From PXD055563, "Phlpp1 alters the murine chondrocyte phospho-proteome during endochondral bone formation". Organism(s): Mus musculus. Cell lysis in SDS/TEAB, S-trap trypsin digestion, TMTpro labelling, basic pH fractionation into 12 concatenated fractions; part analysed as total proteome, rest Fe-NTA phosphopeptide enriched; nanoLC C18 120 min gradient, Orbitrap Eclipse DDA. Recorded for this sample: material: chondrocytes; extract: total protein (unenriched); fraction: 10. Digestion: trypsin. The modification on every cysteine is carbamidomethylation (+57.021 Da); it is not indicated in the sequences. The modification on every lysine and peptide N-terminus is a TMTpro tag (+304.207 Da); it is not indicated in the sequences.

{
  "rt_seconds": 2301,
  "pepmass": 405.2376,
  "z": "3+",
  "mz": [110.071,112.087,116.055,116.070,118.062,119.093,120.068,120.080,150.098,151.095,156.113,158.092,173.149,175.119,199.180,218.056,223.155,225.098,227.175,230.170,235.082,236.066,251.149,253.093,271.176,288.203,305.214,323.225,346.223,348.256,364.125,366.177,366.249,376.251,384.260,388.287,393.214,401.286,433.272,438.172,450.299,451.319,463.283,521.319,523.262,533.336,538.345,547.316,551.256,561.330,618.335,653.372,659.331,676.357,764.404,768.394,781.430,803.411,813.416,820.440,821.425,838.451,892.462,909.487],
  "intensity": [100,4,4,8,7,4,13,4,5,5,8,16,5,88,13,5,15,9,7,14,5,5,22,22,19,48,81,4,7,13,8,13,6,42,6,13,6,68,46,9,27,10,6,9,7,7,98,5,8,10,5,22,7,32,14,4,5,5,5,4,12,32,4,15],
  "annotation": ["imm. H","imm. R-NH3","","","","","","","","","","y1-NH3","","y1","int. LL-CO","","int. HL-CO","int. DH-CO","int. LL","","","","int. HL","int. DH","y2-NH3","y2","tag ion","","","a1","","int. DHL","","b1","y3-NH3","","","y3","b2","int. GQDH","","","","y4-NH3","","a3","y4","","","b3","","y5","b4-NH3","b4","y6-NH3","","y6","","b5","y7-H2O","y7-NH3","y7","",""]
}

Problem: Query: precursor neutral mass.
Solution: Take the m/z, subtract 1.00728, multiply what remains by 3, and you get 1212.691 Da.

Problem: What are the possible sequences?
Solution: {"AGQDHLLR": 0.99}